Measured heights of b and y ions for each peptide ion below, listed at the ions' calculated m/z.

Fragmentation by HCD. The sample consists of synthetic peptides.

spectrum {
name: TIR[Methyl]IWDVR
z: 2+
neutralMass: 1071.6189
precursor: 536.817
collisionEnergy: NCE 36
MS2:
175.119 / 150 (y1+)
215.139 / 40 (b2+)
274.187 / 1000 (y2+)
385.256 / 30 (b3+)
498.340 / 10 (b4+)
575.294 / 30 (y4+)
688.378 / 60 (y5+)
799.446 / 650 (b6+)
858.494 / 10 (y6+)
}

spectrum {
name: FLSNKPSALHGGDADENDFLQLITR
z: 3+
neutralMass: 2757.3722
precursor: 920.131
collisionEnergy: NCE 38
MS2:
175.119 / 683 (y1+)
261.160 / 603 (b2+)
276.167 / 413 (y2+)
348.192 / 159 (b3+)
389.251 / 254 (y3+)
502.335 / 349 (y4+)
630.393 / 460 (y5+)
743.477 / 381 (y6+)
845.452 / 63 (b8+)
890.546 / 1000 (y7+)
900.929 / 143 (y16++)
934.924 / 48 (b18++)
958.536 / 48 (b9+)
1005.573 / 286 (y8+)
1085.032 / 79 (y20++)
1119.616 / 286 (y9+)
1248.658 / 413 (y10+)
1363.685 / 190 (y11+)
1434.722 / 286 (y12+)
1549.749 / 48 (y13+)
1606.771 / 159 (y14+)
1663.792 / 476 (y15+)
1800.851 / 143 (y16+)
}

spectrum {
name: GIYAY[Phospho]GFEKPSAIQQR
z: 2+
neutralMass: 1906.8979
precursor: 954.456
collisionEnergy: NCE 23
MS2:
175.119 / 70 (y1+)
303.178 / 30 (y2+)
334.176 / 50 (b3+)
405.213 / 50 (b4+)
431.236 / 130 (y3+)
544.320 / 30 (y4+)
630.838 / 60 (y11++)
648.243 / 120 (b5+)
702.389 / 20 (y6+)
705.264 / 70 (b6+)
752.353 / 160 (y12++)
787.872 / 380 (y13++)
799.442 / 1000 (y7+)
852.333 / 130 (b7+)
869.403 / 560 (y14++)
925.945 / 30 (y15++)
927.537 / 320 (y8+)
981.375 / 280 (b8+)
1056.580 / 150 (y9+)
1109.470 / 250 (b9+)
1203.648 / 70 (y10+)
1260.670 / 200 (y11+)
1477.676 / 90 (b13+)
1503.699 / 60 (y12+)
1605.735 / 50 (b14+)
}

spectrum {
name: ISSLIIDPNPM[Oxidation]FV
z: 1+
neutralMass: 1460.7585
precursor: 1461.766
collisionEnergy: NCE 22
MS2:
401.239 / 20 (b4+)
509.243 / 230 (y4+)
514.324 / 50 (b5+)
623.286 / 20 (y5+)
627.408 / 40 (b6+)
720.339 / 1000 (y6+)
742.435 / 90 (b7+)
835.365 / 440 (y7+)
948.450 / 150 (y8+)
953.530 / 320 (b9+)
1050.583 / 10 (b10+)
1061.534 / 60 (y9+)
1197.618 / 40 (b11+)
1261.650 / 30 (y11+)
1344.687 / 90 (b12+)
}